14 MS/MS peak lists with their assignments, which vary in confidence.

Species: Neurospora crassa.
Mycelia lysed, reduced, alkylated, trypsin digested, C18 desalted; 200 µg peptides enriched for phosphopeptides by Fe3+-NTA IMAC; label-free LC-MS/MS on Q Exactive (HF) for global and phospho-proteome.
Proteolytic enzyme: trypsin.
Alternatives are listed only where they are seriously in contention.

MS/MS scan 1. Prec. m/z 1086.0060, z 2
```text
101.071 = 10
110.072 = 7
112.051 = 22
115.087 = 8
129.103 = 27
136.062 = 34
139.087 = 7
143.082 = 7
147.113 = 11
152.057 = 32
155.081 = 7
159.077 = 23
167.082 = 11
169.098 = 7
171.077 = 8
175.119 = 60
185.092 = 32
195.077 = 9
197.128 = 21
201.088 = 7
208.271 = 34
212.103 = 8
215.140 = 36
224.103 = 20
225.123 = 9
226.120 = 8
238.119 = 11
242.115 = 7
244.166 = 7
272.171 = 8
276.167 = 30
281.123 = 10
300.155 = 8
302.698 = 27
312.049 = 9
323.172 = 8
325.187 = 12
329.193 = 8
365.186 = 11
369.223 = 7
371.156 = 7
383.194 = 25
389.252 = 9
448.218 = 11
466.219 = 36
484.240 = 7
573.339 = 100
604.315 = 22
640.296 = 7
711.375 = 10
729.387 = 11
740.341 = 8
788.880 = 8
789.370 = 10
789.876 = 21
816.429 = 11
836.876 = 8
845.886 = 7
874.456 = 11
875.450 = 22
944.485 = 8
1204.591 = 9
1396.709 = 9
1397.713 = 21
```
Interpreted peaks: 175.119 = y1 | 276.167 = y2 | 389.252 = y3 | 573.339 = y5 | 740.341 = y6 | 300.155 = b3 | 729.387 = y7-H3PO4 | 816.429 = y8-H3PO4 | 944.485 = y9-H3PO4 | 1396.709 = y13-H3PO4 | 225.123 = b2-H2O | 383.194 = b4-H2O | 484.240 = b5-H2O | 215.140 = a2 | 325.187 = internal PLN | 101.071 = imm. Q | 1397.713 = y13-H3PO4 iso1
Peptide: EIGTTSSPLNQQSSS(+79.97)PSLTR as its M+1 isotope (prob. 0.90)
Elemental formula: C85H145N26O38P
Explained intensity: 36%
Bonds covered: 6 of 19
Protein's organism: Neurospora crassa

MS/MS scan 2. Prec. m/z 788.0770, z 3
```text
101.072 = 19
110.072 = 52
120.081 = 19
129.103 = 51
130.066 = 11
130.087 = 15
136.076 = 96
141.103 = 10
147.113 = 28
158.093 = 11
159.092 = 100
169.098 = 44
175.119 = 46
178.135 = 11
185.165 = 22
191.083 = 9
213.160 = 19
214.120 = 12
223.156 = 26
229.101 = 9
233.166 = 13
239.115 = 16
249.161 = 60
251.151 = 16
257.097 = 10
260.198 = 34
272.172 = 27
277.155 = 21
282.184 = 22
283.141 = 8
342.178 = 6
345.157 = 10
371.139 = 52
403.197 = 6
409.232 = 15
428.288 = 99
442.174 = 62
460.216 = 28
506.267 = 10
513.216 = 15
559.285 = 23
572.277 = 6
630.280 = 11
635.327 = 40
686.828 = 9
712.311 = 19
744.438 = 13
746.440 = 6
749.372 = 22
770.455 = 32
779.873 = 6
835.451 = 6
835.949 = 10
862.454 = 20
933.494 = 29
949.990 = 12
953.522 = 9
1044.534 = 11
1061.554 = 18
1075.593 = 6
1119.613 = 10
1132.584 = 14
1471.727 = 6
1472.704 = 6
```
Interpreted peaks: 147.113 = y1 | 260.198 = y2 | 428.288 = y4 | 835.451 = y15++ | 277.155 = b2 | 779.873 = b14++ | 129.103 = y1-H2O | 130.087 = y1-NH3 | 862.454 = y16-NH3++ | 249.161 = a2 | 282.184 = internal PAI | 345.157 = internal WGT | 110.072 = imm. H | 136.076 = imm. Y | 159.092 = imm. W | 835.949 = y15++ iso1
Peptide: IYWGTATTGRPHC(+57.02)GYLVPAIK as its M+1 isotope (prob. 0.90)
Elemental formula: C109H165N29O28S
Explained intensity: 42%
Bonds covered: 6 of 20

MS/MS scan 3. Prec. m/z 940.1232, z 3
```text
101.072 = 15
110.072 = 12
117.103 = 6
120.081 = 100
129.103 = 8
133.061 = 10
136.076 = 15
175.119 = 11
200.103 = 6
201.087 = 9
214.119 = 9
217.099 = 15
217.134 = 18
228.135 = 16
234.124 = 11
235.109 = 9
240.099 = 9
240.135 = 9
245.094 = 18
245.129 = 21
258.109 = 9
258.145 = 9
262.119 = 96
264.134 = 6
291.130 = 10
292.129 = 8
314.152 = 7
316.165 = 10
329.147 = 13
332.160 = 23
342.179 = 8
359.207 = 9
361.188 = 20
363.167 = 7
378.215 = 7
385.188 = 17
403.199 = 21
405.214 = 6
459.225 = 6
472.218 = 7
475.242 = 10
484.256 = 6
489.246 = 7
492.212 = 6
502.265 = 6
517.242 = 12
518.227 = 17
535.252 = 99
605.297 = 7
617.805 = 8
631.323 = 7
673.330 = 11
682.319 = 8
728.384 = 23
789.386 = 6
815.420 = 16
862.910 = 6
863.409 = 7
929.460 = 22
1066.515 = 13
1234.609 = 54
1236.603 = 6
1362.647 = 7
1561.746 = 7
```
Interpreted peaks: 175.119 = y1 | 475.242 = y3 | 631.323 = y5 | 316.165 = y5++ | 728.384 = y6 | 815.420 = y7 | 929.460 = y8 | 1066.515 = y9 | 1234.609 = y11 | 617.805 = y11++ | 1362.647 = y12 | 1561.746 = y14 | 862.910 = y15++ | 262.119 = b2 | 361.188 = b3 | 489.246 = b4 | 673.330 = y12-NH3++ | 245.094 = b2-NH3 | 472.218 = b4-NH3 | 234.124 = a2 | 200.103 = internal AQ | 201.087 = internal AE | 214.119 = internal NV | 228.135 = internal VQ | 235.109 = internal YA | 240.099 = internal EQ-H2O | 258.109 = internal EQ | 264.134 = internal QY-CO | 292.129 = internal QY | 329.147 = internal AEQ | 342.179 = internal NVQ | 363.167 = internal QYA | 405.214 = internal QLY | 492.212 = internal QYAE | 101.072 = imm. Q | 110.072 = imm. H | 120.081 = imm. F | 136.076 = imm. Y | 863.409 = y15++ iso1
Peptide: FNVQYAEQLYAQQPAHNSPGVWNR as its M+1 isotope (prob. 0.95)
Elemental formula: C127H181N37O37
Explained intensity: 64%
Bonds covered: 14 of 23
Protein's organism: Neurospora crassa

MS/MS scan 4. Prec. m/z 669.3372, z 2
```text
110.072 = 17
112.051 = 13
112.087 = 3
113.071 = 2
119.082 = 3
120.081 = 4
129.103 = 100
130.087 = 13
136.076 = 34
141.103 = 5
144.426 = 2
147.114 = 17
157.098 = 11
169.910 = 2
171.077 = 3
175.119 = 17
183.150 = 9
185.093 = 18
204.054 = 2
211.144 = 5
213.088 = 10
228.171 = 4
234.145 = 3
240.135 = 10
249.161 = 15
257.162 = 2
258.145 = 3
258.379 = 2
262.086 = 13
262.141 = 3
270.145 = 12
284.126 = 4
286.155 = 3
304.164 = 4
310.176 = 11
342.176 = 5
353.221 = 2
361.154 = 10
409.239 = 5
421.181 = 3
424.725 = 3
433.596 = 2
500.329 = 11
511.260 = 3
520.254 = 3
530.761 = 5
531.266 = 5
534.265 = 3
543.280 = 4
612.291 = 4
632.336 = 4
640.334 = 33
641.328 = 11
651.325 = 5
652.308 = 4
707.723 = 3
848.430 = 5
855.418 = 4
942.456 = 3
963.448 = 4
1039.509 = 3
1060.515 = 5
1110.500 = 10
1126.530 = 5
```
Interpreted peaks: 147.114 = y1 | 262.141 = y2 | 543.280 = y5 | 640.334 = y6 | 855.418 = y8 | 942.456 = y9 | 1039.509 = y10 | 520.254 = y10++ | 1126.530 = y11 | 612.291 = y12++ | 211.144 = b2 | 129.103 = y1-H2O | 130.087 = y1-NH3 | 511.260 = y10-H2O++ | 183.150 = a2
Peptide: IPSPSTNPPPSDK as its M+1 isotope (prob. 0.99)
Elemental formula: C58H93N15O21
Explained intensity: 38%
Bonds covered: 9 of 12
Protein's organism: Neurospora crassa

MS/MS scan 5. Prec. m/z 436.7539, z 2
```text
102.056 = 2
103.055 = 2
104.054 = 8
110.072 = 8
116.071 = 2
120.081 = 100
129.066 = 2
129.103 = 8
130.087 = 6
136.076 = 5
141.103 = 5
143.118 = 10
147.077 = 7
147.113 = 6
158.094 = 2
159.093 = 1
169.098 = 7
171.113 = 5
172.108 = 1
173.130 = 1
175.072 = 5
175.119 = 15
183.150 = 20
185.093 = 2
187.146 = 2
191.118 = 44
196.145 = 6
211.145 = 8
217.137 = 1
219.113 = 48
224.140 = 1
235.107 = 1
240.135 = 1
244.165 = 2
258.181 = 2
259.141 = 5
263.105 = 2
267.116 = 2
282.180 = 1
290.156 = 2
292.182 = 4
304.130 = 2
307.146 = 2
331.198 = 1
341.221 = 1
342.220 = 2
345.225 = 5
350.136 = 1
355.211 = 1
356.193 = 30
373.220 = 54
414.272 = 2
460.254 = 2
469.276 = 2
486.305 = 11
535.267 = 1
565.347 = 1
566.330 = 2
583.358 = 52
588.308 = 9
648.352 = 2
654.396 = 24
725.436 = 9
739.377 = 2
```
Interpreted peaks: 373.220 = y3 | 486.305 = y4 | 583.358 = y5 | 292.182 = y5++ | 654.396 = y6 | 725.436 = y7 | 219.113 = b2 | 172.108 = y1-NH3 | 259.141 = y2-NH3 | 355.211 = y3-H2O | 356.193 = y3-NH3 | 469.276 = y4-NH3 | 565.347 = y5-H2O | 566.330 = y5-NH3 | 191.118 = a2 | 141.103 = internal AP-CO | 169.098 = internal AP | 183.150 = internal PL-CO | 185.093 = internal PS | 211.145 = internal PL | 240.135 = internal AAP | 282.180 = internal APL | 120.081 = imm. F
Peptide: FAAPLPSR(+14.02) (prob. 0.35)

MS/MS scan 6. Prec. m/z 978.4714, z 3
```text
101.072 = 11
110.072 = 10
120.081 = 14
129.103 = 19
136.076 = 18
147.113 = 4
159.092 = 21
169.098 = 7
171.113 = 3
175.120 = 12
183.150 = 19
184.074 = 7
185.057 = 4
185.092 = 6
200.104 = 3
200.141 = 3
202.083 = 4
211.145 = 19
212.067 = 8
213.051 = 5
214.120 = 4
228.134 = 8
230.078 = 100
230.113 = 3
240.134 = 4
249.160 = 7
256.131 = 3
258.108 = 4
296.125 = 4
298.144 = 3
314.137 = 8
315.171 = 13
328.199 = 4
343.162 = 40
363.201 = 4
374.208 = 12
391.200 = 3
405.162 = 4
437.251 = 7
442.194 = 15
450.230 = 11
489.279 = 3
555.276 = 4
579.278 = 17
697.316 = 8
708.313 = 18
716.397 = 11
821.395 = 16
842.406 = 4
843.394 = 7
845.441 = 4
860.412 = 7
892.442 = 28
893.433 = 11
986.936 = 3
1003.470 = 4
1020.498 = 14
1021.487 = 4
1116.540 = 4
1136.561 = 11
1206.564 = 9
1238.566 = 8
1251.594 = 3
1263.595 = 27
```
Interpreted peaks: 175.120 = y1 | 363.201 = y3 | 450.230 = y4 | 579.278 = y5 | 708.313 = y6 | 821.395 = y7 | 892.442 = y8 | 1020.498 = y9 | 1206.564 = y10 | 1263.595 = y11 | 860.412 = b9 | 1003.470 = y9-NH3 | 437.251 = b6-H2O | 842.406 = b9-H2O | 843.394 = b9-NH3 | 101.072 = a2 | 228.134 = internal GLG | 256.131 = internal PGT | 296.125 = internal PSE-H2O | 314.137 = internal PSE | 343.162 = internal GTPS | 405.162 = internal ESTS | 442.194 = internal PSEQ | 555.276 = internal PSEQI | 136.076 = imm. Y | 159.092 = imm. W
Peptide: GAGLGVQNYPGTPSEQIGWQAIEESTSR as its M+1 isotope (prob. 0.50); or GAGLGVQNYPGTPSEQ(+0.98)IGWQAIEESTSR (prob. 0.20); or GAGLGVQN(+0.98)YPGTPSEQIGWQAIEESTSR (prob. 0.15)
Either deamidation, or the instrument picked a heavier isotope.
Protein's organism: Neurospora crassa

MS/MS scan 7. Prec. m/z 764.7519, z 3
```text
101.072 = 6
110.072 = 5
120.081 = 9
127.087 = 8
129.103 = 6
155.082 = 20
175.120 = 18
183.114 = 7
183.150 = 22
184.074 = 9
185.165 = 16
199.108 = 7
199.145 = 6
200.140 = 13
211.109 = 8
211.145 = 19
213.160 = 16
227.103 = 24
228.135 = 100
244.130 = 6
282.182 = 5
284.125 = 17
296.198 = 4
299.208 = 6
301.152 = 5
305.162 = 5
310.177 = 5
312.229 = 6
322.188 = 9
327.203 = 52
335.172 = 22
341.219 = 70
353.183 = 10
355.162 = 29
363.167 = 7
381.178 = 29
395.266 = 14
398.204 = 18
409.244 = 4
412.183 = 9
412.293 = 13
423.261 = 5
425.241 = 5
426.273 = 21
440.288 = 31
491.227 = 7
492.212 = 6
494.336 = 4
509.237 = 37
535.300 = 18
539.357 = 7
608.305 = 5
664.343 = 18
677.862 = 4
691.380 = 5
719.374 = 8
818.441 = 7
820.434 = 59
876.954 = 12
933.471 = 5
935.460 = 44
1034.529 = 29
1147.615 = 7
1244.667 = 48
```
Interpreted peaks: 175.120 = y1 | 322.188 = y2 | 535.300 = y4 | 664.343 = y5 | 820.434 = y7 | 935.460 = y8 | 1034.529 = y9 | 1147.615 = y10 | 1244.667 = y11 | 876.954 = y16++ | 228.135 = b2 | 341.219 = b3 | 440.288 = b4 | 539.357 = b5 | 305.162 = y2-NH3 | 677.862 = y12-H2O++ | 211.109 = b2-NH3 | 423.261 = b4-NH3 | 200.140 = a2 | 412.293 = a4 | 127.087 = internal PG-CO | 155.082 = internal PG | 183.150 = internal PL-CO | 185.165 = internal LV-CO | 199.108 = internal PE-CO | 199.145 = internal VV | 211.145 = internal PL | 213.160 = internal LV | 227.103 = internal PE | 284.125 = internal GPE | 296.198 = internal VVP | 312.229 = internal LVV | 327.203 = internal NLV | 355.162 = internal PEQ | 381.178 = internal PGPE | 412.183 = internal GPEQ | 425.241 = internal PLVD | 426.273 = internal NLVV | 509.237 = internal PGPEQ | 101.072 = imm. Q | 120.081 = imm. F
Peptide: INLVVPGPEQPLVDGVENVFR as its M+1 isotope (prob. 0.99)
Elemental formula: C104H167N27O31
Explained intensity: 83%
Bonds covered: 13 of 20
Protein's organism: Neurospora crassa

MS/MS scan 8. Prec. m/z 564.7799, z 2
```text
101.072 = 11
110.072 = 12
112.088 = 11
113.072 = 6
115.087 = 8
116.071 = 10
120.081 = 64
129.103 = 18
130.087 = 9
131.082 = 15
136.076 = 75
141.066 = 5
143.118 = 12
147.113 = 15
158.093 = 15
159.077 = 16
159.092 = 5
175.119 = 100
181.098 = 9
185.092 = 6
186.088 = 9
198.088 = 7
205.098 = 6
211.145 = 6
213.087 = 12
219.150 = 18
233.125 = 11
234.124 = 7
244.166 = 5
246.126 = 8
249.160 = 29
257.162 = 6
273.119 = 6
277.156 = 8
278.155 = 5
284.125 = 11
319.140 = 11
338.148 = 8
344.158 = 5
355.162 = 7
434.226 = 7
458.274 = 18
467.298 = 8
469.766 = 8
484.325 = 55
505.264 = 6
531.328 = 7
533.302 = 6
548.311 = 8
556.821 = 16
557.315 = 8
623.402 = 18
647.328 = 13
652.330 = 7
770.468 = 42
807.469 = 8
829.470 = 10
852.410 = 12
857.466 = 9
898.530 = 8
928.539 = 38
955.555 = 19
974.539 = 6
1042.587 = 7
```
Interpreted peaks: 147.113 = y1 | 434.226 = y4 | 505.264 = y5 | 652.330 = y6 | 852.410 = y8 | 277.156 = b2 | 129.103 = y1-H2O | 130.087 = y1-NH3 | 249.160 = a2 | 120.081 = imm. F | 136.076 = imm. Y
Peptide: YLAEFASGE(+14.02)K (prob. 0.70)

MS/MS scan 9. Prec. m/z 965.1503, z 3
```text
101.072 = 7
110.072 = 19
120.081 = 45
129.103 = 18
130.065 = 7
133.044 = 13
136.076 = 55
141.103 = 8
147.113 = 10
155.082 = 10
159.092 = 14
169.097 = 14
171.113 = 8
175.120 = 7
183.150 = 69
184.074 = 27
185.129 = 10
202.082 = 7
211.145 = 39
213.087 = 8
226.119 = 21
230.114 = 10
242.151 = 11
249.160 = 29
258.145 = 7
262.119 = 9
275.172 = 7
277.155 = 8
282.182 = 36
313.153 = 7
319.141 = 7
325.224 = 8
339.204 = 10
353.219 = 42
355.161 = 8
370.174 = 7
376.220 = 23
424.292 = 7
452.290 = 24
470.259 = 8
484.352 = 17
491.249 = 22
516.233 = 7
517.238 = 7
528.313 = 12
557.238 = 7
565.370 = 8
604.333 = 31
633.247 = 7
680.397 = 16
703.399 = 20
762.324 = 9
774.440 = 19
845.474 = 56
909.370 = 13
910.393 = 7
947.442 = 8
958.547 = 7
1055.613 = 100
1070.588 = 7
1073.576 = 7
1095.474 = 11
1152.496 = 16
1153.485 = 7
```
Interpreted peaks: 147.113 = y1 | 275.172 = y2 | 376.220 = y3 | 491.249 = y4 | 604.333 = y5 | 703.399 = y6 | 774.440 = y7 | 845.474 = y8 | 1055.613 = y10 | 528.313 = y10++ | 277.155 = b2 | 762.324 = b6 | 1095.474 = b8 | 1152.496 = b9 | 129.103 = y1-H2O | 258.145 = y2-NH3 | 249.160 = a2 | 141.103 = internal PA-CO | 155.082 = internal GP | 169.097 = internal PA | 171.113 = internal GI | 183.150 = internal IP-CO | 184.074 = internal SN-H2O | 185.129 = internal IA | 202.082 = internal SN | 211.145 = internal IP | 226.119 = internal GPA | 230.114 = internal TQ | 242.151 = internal AAV | 262.119 = internal NF | 282.182 = internal PIA | 313.153 = internal GPAS | 319.141 = internal NFG | 353.219 = internal PIAA | 370.174 = internal PASN | 452.290 = internal PIAAV | 517.238 = internal PASNF | 565.370 = internal PIAAVL | 101.072 = imm. Q | 110.072 = imm. H | 120.081 = imm. F | 133.044 = imm. C(cam) | 136.076 = imm. Y | 159.092 = imm. W
Peptide: YLC(+57.02)STHFWGPASNFGIPIAAVLDTQK (prob. 0.99)
Elemental formula: C134H197N33O37S
Precursor error: +0.8 ppm
Explained intensity: 84%
Bonds covered: 13 of 25
Protein's organism: Neurospora crassa

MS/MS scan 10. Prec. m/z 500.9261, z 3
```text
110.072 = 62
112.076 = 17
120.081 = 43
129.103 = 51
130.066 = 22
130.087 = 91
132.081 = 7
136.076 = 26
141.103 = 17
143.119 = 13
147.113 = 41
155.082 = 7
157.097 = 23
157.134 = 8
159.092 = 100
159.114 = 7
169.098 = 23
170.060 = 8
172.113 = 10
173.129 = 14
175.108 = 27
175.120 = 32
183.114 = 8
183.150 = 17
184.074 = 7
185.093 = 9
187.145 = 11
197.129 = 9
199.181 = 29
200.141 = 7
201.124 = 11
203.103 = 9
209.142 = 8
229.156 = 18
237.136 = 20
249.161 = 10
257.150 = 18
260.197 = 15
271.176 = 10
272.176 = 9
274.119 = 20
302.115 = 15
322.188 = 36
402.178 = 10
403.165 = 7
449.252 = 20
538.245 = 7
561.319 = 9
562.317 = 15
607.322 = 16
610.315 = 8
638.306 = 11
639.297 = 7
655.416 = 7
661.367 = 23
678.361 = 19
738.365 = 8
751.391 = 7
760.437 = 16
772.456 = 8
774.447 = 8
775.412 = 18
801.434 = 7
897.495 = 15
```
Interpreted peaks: 147.113 = y1 | 260.197 = y2 | 661.367 = y5 | 760.437 = y6 | 897.495 = y7 | 449.252 = y7++ | 203.103 = b2 | 129.103 = y1-H2O | 130.087 = y1-NH3 | 185.093 = b2-H2O | 175.108 = a2 | 402.178 = internal TNW | 403.165 = internal TDW | 538.245 = internal DWVH | 110.072 = imm. H | 159.092 = imm. W
Peptide: TTDWVHVTNWIK as its M+1 isotope (prob. 0.99)
Elemental formula: C70H102N18O19
Explained intensity: 42%
Bonds covered: 6 of 11
Protein's organism: Neurospora crassa

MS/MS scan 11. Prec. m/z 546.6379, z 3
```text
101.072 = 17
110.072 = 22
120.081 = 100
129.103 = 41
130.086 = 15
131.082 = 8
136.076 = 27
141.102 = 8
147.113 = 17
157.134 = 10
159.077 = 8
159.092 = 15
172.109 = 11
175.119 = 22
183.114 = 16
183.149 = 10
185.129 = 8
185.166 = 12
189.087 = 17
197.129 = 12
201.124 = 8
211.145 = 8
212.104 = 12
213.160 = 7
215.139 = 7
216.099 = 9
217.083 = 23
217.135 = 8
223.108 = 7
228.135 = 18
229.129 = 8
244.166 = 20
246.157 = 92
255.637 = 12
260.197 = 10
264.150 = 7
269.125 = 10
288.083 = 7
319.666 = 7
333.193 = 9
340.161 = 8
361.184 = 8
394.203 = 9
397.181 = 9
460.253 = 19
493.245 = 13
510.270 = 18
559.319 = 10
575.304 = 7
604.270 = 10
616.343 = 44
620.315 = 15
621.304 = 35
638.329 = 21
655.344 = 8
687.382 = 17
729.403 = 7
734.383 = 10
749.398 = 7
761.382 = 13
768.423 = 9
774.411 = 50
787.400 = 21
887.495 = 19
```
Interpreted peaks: 246.157 = y2 | 361.184 = y3 | 460.253 = y4 | 559.319 = y5 | 616.343 = y6 | 687.382 = y7 | 774.411 = y8 | 887.495 = y9 | 510.270 = b5 | 638.329 = b6 | 172.109 = y1-NH3 | 229.129 = y2-NH3 | 493.245 = b5-NH3 | 620.315 = b6-H2O | 621.304 = b6-NH3 | 734.383 = b7-NH3 | 101.072 = a1 | 216.099 = internal SAG | 228.135 = internal AGV | 269.125 = internal GPN | 340.161 = internal PNQ | 397.181 = internal GPNQ
Peptide: QLGPNQILSAGVVDGR(+14.02) (prob. 0.80)

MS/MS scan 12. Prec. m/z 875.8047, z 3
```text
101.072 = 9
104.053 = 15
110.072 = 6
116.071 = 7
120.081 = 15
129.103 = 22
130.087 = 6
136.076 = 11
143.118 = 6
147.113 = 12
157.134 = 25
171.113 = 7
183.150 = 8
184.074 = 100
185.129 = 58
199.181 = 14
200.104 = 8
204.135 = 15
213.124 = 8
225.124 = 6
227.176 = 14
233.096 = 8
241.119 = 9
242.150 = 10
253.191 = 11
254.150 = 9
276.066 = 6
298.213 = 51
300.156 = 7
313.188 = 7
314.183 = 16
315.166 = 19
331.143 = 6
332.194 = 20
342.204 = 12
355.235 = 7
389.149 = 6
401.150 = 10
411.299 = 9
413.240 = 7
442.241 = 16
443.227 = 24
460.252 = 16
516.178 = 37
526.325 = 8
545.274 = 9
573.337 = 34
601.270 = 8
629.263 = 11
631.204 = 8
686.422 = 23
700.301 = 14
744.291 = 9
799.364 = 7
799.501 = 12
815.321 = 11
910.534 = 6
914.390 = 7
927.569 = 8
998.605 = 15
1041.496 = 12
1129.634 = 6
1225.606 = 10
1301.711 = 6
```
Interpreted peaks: 147.113 = y1 | 204.135 = y2 | 332.194 = y3 | 460.252 = y4 | 573.337 = y5 | 686.422 = y6 | 799.501 = y7 | 927.569 = y8 | 998.605 = y9 | 1129.634 = y10 | 185.129 = b2 | 298.213 = b3 | 411.299 = b4 | 526.325 = b5 | 1041.496 = b9 | 1225.606 = b11 | 129.103 = y1-H2O | 130.087 = y1-NH3 | 314.183 = y3-H2O | 315.166 = y3-NH3 | 442.241 = y4-H2O | 443.227 = y4-NH3 | 910.534 = y8-NH3 | 157.134 = a2 | 143.118 = internal AV-CO | 171.113 = internal AV | 199.181 = internal LI-CO | 200.104 = internal AQ | 213.124 = internal PE(+14.02)-CO | 227.176 = internal LI | 233.096 = internal TM | 241.119 = internal PE(+14.02) | 242.150 = internal QL | 276.066 = internal C(+57.02)D | 300.156 = internal DIA | 313.188 = internal AQL | 331.143 = internal MAQ | 342.204 = internal IID | 355.235 = internal QLL | 389.149 = internal C(+57.02)DI | 401.150 = internal PE(+14.02)C(+57.02) | 516.178 = internal DPE(+14.02)C(+57.02) | 629.263 = internal PE(+14.02)C(+57.02)DI | 700.301 = internal PE(+14.02)C(+57.02)DIA | 101.072 = imm. Q | 104.053 = imm. M
Peptide: ALIIDPE(+14.02)C(+57.02)DIAVATMAQLLLQQGK (prob. 0.60); or ALIIDPEC(+57.02)D(+14.02)IAVATMAQLLLQQGK (prob. 0.25)
The site of the modification is ambiguous.
Protein's organism: Neurospora crassa

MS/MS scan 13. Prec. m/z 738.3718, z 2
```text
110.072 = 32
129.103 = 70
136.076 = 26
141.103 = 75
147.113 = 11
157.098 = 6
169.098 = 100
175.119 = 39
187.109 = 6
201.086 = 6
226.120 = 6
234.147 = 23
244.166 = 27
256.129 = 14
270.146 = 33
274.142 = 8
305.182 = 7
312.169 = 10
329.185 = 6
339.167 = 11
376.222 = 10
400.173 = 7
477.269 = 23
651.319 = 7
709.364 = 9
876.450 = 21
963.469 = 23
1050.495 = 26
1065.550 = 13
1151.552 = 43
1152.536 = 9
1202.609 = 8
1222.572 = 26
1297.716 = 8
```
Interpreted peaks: 147.113 = y1 | 234.147 = y2 | 305.182 = y3 | 376.222 = y4 | 477.269 = y5 | 876.450 = y9 | 963.469 = y10 | 1050.495 = y11 | 1151.552 = y12 | 1222.572 = y13 | 157.098 = b2 | 651.319 = y14-H2O++ | 129.103 = a2 | 270.146 = internal PAT
Peptide: GVPATSSGNLN(+0.98)TAASK (prob. 0.55); or GVPATSSGN(+0.98)LNTAASK (prob. 0.45)
The site of the modification is ambiguous.
Protein's organism: Neurospora crassa

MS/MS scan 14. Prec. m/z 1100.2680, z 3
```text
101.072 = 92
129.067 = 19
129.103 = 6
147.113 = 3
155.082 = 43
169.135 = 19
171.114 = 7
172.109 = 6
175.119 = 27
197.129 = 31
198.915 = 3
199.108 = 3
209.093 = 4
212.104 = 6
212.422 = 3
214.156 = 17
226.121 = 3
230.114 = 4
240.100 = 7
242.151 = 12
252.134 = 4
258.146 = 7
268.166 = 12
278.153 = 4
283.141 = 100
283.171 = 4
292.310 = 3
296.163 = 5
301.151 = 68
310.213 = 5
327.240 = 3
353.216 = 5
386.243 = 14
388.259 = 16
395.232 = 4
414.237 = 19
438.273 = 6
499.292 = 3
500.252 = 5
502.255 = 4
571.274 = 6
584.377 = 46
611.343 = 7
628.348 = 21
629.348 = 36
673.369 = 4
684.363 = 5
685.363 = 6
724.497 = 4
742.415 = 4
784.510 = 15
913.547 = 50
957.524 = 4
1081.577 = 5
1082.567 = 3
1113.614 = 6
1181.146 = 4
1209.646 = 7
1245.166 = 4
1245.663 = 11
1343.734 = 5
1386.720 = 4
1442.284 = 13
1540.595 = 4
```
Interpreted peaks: 147.113 = y1 | 388.259 = y3 | 584.377 = y5 | 957.524 = y8 | 1113.614 = y10 | 1181.146 = y24++ | 1209.646 = y25++ | 1245.166 = y26++ | 1442.284 = y30++ | 301.151 = b3 | 414.237 = b4 | 1343.734 = b14 | 129.103 = y1-H2O | 258.146 = y2-NH3 | 155.082 = b2-H2O | 283.141 = b3-H2O | 386.243 = a4 | 212.104 = internal GTA-H2O | 226.121 = internal AGP | 230.114 = internal GTA | 252.134 = internal GPP | 268.166 = internal PVA | 278.153 = internal PTP-H2O | 296.163 = internal PTP | 310.213 = internal PVL | 395.232 = internal PTPV | 438.273 = internal QPVL | 101.072 = imm. Q | 1245.663 = y26++ iso1
Peptide: ATQIPTPVAGPPGRPTLSGGTAGVGVMNQPVLQK as its M+2 isotope (prob. 0.90)
Elemental formula: C144H242N42O44S
Explained intensity: 59%
Bonds covered: 11 of 33
Protein's organism: Neurospora crassa